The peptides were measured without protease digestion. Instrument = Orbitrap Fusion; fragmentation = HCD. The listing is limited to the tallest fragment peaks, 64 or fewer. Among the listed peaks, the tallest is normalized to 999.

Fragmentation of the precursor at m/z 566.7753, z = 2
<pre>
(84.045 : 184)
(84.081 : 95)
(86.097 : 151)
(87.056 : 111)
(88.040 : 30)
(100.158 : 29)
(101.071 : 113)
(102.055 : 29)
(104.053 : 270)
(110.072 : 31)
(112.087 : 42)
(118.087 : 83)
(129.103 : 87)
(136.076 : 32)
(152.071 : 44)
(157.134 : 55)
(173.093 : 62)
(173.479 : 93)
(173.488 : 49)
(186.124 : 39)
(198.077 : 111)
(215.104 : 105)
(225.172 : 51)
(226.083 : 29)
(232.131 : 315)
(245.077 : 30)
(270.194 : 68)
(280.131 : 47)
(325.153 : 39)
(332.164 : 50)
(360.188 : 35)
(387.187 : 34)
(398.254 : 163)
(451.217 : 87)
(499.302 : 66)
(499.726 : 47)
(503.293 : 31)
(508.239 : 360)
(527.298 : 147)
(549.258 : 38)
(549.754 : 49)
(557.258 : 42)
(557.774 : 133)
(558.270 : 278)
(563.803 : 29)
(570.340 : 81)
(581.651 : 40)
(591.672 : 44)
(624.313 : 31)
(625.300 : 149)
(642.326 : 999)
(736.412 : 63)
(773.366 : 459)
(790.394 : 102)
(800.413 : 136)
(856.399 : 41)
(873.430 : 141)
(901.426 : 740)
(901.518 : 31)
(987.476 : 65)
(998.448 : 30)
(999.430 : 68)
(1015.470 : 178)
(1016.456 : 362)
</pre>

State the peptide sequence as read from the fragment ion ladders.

For precursor m/z 566.7753 and charge 2+: neutral mass 1131.536 Da.

y ladder, read from the C-terminal end, beginning with water plus a proton (19.018):
y1 118.087: +99.069 = V
y2 232.131: +114.044 = N
y3 360.188: +128.057 = Q
Mass difference, last y ion to MH+: 772.36 = a gap (residues unknown)

The b-ion series, read from the N-terminus, with a start of 1.007 (one proton):
b2 270.194: +269.187 = maybe L/I + R; order not shown
b3 398.254: +128.060 = Q
b4 527.298: +129.044 = E
b5 642.326: +115.028 = D
b6 773.366: +131.040 = M
b7 901.426: +128.060 = Q
b8 1015.470: +114.044 = N
End of the b ladder to MH+ - H2O: 99.06 = V

Together the steps give [269.187]QEDMQNV, with each open stretch written as its mass.

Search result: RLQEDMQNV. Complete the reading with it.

Gap 269.187 -> RL (269.185)
Calculated mass 1131.534 Da; observed 1131.536 Da.

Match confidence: near certain, 99%
Identified fragments: 84.045 -> Imm-E-H2O, 86.097 -> Imm-L/I, 87.056 -> Imm-N, 88.040 -> Imm-D, 101.071 -> Imm-Q, 102.055 -> Imm-E, 104.053 -> Imm-M, 112.087 -> Imm-R-NH3, 118.087 -> y1, 215.104 -> y2-NH3, 232.131 -> y2, 245.077 -> internal-ED, 270.194 -> b2, 360.188 -> y3, 387.187 -> b6(2+), 398.254 -> b3, 451.217 -> b7(2+), 499.302 -> a4, 499.726 -> b8-NH3(2+), 508.239 -> b8(2+), 527.298 -> b4, 557.774 -> prec-H2O(2+), 558.270 -> prec-NH3(2+), 624.313 -> b5-H2O, 625.300 -> b5-NH3, 642.326 -> b5, 773.366 -> b6, 873.430 -> a7, 901.426 -> b7, 987.476 -> a8, 998.448 -> b8-NH3, 1015.470 -> b8